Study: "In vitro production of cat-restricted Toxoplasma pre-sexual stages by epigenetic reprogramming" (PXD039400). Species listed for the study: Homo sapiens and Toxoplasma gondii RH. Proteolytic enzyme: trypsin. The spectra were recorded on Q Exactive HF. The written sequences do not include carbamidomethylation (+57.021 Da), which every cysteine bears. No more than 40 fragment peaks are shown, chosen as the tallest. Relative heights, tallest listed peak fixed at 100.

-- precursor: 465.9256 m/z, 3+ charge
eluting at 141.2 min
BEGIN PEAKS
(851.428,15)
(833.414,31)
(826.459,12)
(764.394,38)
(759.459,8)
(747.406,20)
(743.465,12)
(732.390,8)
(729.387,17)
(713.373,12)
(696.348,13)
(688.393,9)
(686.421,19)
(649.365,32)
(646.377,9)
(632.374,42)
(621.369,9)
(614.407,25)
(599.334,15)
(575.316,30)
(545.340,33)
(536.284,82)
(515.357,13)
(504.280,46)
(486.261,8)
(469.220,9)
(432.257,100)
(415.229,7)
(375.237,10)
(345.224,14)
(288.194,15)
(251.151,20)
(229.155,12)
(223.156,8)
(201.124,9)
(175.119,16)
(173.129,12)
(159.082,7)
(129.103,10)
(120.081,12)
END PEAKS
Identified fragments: 432.257 = y4; 536.284 = b5; 632.374 = y6; 764.394 = b7; 545.340 = y5; 649.365 = b6; 833.414 = b8-H2O; 747.406 = y7; 251.151 = b2; 729.387 = y7-H2O; 175.119 = y1; 851.428 = b8; 345.224 = y3; 173.129 = internal SL-CO; 621.369 = a6; 201.124 = internal SL; 223.156 = a2; 415.229 = y4-NH3
Peptide: HLLGDLDSLSAVR
Confidence: almost certain, 99%
Not ruled out: nothing close
Theoretical neutral mass: 1394.7518 Da
Precursor error: +2.3 ppm
Matched intensity: 62%
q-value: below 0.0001